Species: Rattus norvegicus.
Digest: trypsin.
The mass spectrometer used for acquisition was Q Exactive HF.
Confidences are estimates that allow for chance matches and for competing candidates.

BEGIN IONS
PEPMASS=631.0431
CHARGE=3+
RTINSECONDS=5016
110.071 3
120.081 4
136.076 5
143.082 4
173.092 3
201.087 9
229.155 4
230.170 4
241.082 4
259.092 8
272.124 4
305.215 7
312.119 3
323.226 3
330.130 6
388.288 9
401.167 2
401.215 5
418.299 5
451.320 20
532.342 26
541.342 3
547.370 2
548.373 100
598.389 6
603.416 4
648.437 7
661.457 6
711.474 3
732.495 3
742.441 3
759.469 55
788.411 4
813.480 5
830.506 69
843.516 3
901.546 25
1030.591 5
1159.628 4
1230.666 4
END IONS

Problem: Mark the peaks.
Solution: 451.320 -> y1 +K[TMTpro]; 548.373 -> y2 +P; 661.457 -> y3 +L; 732.495 -> y4 +A; 418.299 -> b1 +[TMTpro]-L; 532.342 -> b2 +N; 759.469 -> b4 +VQ; 830.506 -> b5 +A; 901.546 -> b6 +A; 1030.591 -> b7 +E; 1159.628 -> b8 +E; 1230.666 -> b9 +A; 742.441 -> b4-NH3; 813.480 -> b5-NH3; 603.416 -> a3; 143.082 -> int AA; 173.092 -> int AE-CO; 201.087 -> int AE; 241.082 -> int EE-H2O; 259.092 -> int EE; 272.124 -> int AAE; 312.119 -> int AEE-H2O; 330.130 -> int AEE; 401.167 -> int AAEE; 305.215 -> tag ion

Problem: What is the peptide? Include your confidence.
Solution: [TMTpro]-LNVQAAEEALPK[TMTpro] 99%

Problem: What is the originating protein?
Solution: Glycerol-3-phosphate dehydrogenase, mitochondrial (Gpd2, P35571), residues 561 to 572.